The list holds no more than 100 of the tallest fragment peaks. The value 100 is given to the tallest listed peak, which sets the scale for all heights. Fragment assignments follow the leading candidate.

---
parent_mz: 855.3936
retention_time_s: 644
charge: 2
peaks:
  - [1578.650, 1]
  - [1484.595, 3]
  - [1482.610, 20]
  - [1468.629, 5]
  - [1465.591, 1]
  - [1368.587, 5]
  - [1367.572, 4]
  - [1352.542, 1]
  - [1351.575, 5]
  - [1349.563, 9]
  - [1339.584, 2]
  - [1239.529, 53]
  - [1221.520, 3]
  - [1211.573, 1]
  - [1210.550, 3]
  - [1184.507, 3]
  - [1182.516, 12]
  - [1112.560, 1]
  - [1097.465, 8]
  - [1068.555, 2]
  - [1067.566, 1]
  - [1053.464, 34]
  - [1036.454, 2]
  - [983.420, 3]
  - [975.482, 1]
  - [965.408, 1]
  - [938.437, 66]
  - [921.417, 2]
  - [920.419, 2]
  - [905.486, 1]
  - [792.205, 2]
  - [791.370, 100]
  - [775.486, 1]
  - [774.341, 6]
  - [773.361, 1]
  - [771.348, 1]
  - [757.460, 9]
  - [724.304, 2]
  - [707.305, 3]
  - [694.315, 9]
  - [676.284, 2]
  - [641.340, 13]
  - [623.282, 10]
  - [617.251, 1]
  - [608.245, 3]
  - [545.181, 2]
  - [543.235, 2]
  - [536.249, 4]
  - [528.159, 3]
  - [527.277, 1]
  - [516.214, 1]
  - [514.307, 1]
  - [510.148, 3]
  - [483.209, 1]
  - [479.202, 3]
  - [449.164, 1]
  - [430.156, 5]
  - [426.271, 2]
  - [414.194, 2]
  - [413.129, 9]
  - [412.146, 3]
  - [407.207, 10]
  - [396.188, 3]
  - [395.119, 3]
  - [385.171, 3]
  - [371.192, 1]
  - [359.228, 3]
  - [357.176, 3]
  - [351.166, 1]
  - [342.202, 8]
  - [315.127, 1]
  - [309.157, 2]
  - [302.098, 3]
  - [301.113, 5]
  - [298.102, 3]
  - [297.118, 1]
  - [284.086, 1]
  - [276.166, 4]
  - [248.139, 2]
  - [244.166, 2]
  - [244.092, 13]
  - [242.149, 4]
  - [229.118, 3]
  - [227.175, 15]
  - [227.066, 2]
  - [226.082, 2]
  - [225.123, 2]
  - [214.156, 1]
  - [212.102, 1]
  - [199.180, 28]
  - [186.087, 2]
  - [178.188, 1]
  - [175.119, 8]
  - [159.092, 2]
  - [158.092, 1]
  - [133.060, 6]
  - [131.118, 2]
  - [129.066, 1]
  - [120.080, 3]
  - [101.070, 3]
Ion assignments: 175.119 [y1], 276.166 [y2], 407.207 [y3], 536.249 [y4], 623.282 [y5], 694.315 [y6], 791.370 [y7], 396.188 [y7 2+], 938.437 [y8], 1053.464 [y9], 1182.516 [y10], 1239.529 [y11], 1482.610 [y13], 227.175 [b2], 342.202 [b3], 527.277 [b5], 771.348 [b7], 158.092 [y1-NH3], 773.361 [y7-H2O], 774.341 [y7-NH3], 920.419 [y8-H2O], 921.417 [y8-NH3], 1221.520 [y11-H2O], 1349.563 [y12-H2O], 1465.591 [y13-NH3], 199.180 [a2], 186.087 [int. QG], 229.118 [int. LD], 244.092 [int. DQ], 284.086 [int. GED-H2O], 297.118 [int. QGE-H2O], 301.113 [int. DQG], 302.098 [int. GED], 315.127 [int. QGE], 357.176 [int. LDQ], 385.171 [int. PASE], 430.156 [int. DQGE], 449.164 [int. GEDF], 516.214 [int. PASEM], 101.070 [Imm-Q], 120.080 [Imm-F]
Sequence: ILDQGEDFPASEMTR picked at isotope +1
Conf.: fairly high
Alternatives: none
Mods: none
Molecular formula: C72H113N19O27S
Calculated mass: 1707.7774 Da
Cleavages seen: 13 of 14
Measured neutral mass: 1708.773 Da (M+1 peak)
Stretches of unproven order: none

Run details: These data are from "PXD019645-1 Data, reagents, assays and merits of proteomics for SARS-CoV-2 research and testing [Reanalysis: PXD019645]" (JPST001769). The digest was prepared with trypsin. The experiment used Orbitrap Fusion Lumos as its mass spectrometer.